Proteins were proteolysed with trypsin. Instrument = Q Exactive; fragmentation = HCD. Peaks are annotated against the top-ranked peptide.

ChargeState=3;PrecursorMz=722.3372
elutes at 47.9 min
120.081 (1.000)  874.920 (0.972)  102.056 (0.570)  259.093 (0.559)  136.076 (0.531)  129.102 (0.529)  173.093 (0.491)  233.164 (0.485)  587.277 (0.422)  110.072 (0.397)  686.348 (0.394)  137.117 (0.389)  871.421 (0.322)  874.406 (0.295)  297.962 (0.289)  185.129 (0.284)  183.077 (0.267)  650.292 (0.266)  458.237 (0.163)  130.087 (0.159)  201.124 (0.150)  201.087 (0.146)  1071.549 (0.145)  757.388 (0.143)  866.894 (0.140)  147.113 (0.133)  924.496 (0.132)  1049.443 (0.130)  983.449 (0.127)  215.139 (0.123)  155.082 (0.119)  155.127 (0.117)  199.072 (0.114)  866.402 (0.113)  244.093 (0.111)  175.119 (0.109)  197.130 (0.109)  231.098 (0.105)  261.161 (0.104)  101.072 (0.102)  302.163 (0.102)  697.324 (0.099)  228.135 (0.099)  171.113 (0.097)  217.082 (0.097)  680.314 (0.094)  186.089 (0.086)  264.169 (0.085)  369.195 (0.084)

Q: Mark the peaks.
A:
y1	185.129
y3	458.237
y4	587.277
y5	686.348
y6	757.388
y7	871.421
y14(2+)	874.920
b2	201.087
b6	680.314
y8-17	983.449
y14-17(2+)	866.402
b2-18	183.077
b9-17	1049.443
a1	102.056
a2	173.093
internal PR[Label:13C(6)15N(4)]PC[Carbamidomethyl]E	650.292

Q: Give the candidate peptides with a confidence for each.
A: EATDPR[Label:13C(6)15N(4)]PC[Carbamidomethyl]EVENAVESWR[Label:13C(6)15N(4)]
Confidence: 0.99

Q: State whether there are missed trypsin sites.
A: The peptide contains none.